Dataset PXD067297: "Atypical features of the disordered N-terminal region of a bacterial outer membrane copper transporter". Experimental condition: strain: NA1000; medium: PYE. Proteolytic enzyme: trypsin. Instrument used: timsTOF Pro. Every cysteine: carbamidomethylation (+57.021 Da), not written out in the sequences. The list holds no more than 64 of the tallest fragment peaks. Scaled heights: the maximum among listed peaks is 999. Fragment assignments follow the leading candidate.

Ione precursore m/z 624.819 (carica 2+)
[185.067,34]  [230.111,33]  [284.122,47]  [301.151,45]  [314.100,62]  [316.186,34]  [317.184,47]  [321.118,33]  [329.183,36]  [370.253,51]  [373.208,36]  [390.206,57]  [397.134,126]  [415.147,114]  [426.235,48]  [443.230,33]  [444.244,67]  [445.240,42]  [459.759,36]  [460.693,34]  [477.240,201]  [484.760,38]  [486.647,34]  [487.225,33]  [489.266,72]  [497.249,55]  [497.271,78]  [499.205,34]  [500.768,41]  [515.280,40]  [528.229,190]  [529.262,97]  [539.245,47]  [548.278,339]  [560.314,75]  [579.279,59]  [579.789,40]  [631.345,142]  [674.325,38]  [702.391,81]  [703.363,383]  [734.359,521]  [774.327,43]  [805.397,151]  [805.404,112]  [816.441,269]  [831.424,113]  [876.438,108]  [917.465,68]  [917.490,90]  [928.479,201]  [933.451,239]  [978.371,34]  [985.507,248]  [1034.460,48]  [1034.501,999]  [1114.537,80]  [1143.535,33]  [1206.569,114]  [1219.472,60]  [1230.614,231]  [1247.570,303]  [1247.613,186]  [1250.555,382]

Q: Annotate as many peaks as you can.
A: y4 390.206 | y5 477.240 | y6 548.278 | y7 734.359 | y8 805.397 | y9 876.438 | y10 933.451 | y11 1034.501 | b3 316.186 | b4 373.208 | b5 444.244 | b6 515.280 | b5-H2O 426.235 | b6-H2O 497.271 | internal TGA 230.111 | internal TGAA 301.151

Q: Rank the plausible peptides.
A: TITGAAWASGSAR, high
Probable second peptide in the scan: DDTTIVDGVGEK/2 at m/z 624.80, with y5 489.266 | y7 703.363 | y8 816.441 | y9 917.490